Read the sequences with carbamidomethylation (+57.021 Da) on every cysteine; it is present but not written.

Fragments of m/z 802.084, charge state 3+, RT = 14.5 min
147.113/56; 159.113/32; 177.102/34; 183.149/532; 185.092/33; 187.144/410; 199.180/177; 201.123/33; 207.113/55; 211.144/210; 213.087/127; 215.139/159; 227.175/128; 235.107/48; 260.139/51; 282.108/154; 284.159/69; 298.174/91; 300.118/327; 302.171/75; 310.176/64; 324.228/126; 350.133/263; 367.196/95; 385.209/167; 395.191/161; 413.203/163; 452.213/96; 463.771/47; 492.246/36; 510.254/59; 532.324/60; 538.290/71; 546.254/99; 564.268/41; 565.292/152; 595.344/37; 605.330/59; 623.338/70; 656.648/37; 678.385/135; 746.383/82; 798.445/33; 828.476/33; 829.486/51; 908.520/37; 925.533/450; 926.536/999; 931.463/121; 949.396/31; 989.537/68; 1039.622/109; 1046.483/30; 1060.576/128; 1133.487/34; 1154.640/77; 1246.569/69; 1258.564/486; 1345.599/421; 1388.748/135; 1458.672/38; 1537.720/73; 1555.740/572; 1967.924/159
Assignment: LLPIPDSLPISPDDGQHADIYK
Assignment confidence: 0.99
Modified residues: none
Calculated monoisotopic mass: 2403.2322 Da
Explained intensity: 38%
Bond coverage: 13 of 21
Neutral mass: 2403.230 Da
Order not shown by the fragments: P5-L8, P12-D13, G15-Q16, H17-A18, D19-I20
Fragment ions: y14 1555.740; y11 1258.564; y12 1345.599; internal PDS 300.118; a2 199.180; internal IPDS 413.203; y18 1967.924; internal PDS-H2O 282.108; b2 227.175; b3 324.228; y8 931.463; internal SLP 298.174; y6 746.383; y14-H2O 1537.720; y4 538.290; internal PIPDSL 623.338; y2 310.176; internal PIPDS 510.254; y1 147.113; y13 1458.672; y9 1046.483

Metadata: Digestion enzyme: trypsin. These spectra were measured on Orbitrap Fusion Lumos.